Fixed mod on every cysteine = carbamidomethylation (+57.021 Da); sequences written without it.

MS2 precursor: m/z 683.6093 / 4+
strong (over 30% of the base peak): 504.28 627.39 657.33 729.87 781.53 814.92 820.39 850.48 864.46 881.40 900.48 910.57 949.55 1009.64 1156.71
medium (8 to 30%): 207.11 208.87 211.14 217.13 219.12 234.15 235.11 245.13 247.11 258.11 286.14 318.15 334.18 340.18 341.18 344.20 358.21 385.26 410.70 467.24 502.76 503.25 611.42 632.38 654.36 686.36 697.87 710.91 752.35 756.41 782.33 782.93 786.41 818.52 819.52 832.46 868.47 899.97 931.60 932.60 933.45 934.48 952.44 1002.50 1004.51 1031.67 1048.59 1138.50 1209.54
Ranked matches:
- M(+15.99)VAPELYIAVGISGAIQHLAGM(+15.99)KDSK (prob. 0.99)
Mods: oxidation on M1 and oxidation on M22; Molecular formula: C120H199N31O37S2; Theoretical neutral mass: 2730.4085 Da; Mass error: -0.1 ppm; Intensity explained: 38%; Bonds covered: 13 of 25; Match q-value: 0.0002; Precursor neutral mass: 2730.408 Da; Order taken from the database: M1-V2, P4-L6, G14-Q17, H18-L19, A20-D24, S25-K26
Peak annotations:
a2 219.12
y2 234.15
b2 247.11
b3 318.15
int(PEL) 340.18
int(PELY) 503.25
b6 657.33
y13^2+ 686.36
y14-CH4SO^2+ 697.87
y14^2+ 729.87
y7 752.35
y16-CH4SO^2+ 782.93
y15^2+ 786.41
y16^2+ 814.92
b7 820.39
y17-CH4SO^2+ 832.46
y17^2+ 864.46
y18^2+ 899.97
y18^2+ isotope 900.48
y9 1002.50
b9 1004.51

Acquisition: organism=Pocillopora acuta. Sample conditions: material: whole larvae (pool of 10); time: stage 4 settler. Protein digestion was performed with trypsin. Which instrument and fragmentation? Q Exactive HF and HCD.